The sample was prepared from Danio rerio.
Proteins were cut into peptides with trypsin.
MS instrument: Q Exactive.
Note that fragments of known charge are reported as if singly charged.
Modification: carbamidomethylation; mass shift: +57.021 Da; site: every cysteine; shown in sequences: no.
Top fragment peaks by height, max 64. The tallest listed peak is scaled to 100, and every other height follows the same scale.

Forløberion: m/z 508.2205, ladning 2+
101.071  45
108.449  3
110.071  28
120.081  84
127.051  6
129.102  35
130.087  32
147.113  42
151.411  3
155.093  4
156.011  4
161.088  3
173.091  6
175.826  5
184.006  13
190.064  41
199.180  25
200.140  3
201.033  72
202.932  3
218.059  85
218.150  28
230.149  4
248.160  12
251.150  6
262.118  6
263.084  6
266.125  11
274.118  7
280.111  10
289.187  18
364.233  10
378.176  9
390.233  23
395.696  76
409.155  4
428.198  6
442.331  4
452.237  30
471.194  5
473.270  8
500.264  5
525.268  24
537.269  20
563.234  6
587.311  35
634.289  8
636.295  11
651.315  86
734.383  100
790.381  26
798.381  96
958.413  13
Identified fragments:
- y1, 147.113
- y2, 218.150
- y3, 289.187
- y4, 390.233
- y5, 537.269
- y6, 651.315
- y7, 798.381
- y8, 958.413
- b2, 218.059
- y1-H2O, 129.102
- y1-NH3, 130.087
- y2-H2O, 200.140
- y5-CH4SO, 473.270
- y6-CH4SO, 587.311
- y6-NH3, 634.289
- y7-CH4SO, 734.383
- y8-NH3++, 471.194
- a2, 190.064
- TA internal, 173.091
- FN internal, 262.118
- FNM(+15.99) internal, 409.155
- immonium F, 120.081
Leading candidate: GCFNM(+15.99)TAAK
Estimated probability: 0.99
Elemental formula: C41H66N12O14S2
Theoretical neutral mass: 1014.4263 Da
Cleavages seen: 8 of 8
Organism: Danio rerio
Observed mass: 1014.426 Da